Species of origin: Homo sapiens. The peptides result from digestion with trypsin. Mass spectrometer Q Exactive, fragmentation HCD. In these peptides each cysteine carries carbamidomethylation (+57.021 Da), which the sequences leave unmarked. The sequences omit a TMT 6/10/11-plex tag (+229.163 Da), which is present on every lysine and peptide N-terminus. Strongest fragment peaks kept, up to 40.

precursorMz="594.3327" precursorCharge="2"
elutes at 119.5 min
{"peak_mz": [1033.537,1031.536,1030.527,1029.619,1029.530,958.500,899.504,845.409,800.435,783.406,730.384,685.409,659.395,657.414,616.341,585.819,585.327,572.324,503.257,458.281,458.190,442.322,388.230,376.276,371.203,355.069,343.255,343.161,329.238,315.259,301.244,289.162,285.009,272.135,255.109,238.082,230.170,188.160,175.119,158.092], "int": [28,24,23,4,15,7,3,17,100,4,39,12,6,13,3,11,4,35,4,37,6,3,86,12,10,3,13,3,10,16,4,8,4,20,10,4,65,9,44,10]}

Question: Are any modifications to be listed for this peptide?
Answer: No, none to report.

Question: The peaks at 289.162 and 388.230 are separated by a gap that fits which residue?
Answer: The gap amounts to 99.068; the matching residue is valine (V) at residue mass 99.068.

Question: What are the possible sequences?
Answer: IDNLDVNR
Confidence in the match: confident
Competing matches: n/a

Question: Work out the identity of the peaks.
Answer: 158.09 is y1-NH3+, 175.12 is y1+, 230.17 is intact tag, 272.14 is y2-NH3+, 289.16 is y2+, 315.26 is a1+, 343.16 is internal DNL, 343.26 is b1+, 371.20 is y3-NH3+, 388.23 is y3+, 458.19 is internal DNLD, 458.28 is b2+, 503.26 is y4+, 572.32 is b3+, 585.33 is precursor-H2O++, 585.82 is precursor-NH3++, 616.34 is y5+, 657.41 is a4+, 685.41 is b4+, 730.38 is y6+, 783.41 is b5-NH3+, 800.44 is b5+, 845.41 is y7+, 899.50 is b6+

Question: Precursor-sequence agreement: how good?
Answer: The computed m/z is 594.3327; the error is therefore 0.0 ppm.

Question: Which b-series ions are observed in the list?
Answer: b1, b2, b3, b4, b5 and b6.